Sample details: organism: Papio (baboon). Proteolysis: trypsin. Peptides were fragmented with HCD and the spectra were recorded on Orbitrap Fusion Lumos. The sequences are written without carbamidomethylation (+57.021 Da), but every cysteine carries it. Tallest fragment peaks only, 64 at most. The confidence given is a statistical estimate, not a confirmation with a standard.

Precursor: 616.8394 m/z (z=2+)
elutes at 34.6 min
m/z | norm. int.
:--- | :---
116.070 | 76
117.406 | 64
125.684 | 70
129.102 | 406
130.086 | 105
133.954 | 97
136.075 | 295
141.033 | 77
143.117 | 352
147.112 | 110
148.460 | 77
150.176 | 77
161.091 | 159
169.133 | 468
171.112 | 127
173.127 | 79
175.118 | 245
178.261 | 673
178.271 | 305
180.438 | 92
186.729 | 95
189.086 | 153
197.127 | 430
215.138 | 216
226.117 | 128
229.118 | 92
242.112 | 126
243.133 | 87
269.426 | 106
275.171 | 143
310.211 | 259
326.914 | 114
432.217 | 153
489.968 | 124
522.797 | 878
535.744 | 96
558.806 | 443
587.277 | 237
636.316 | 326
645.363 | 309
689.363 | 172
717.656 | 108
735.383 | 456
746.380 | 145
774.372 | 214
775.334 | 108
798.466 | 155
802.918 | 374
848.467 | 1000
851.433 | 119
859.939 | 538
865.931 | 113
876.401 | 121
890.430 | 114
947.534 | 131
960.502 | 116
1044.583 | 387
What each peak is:
m/z 848.467: y8+
m/z 522.797: y10++
m/z 735.383: y7+
m/z 129.102: y1-H2O+
m/z 1044.583: y10+
m/z 636.316: y6+
m/z 310.211: internal PVI
m/z 161.091: a2+
m/z 189.086: b2+
m/z 947.534: y9+
m/z 147.112: y1+
m/z 130.086: y1-NH3+
Ranked matches:
* STPVIVSATTEK [very high]
Molecular formula: C53H93N13O20
Matched intensity: 34%
Precursor neutral mass: 1231.664 Da
Stretches of unproven order: S1-T2, S7-E11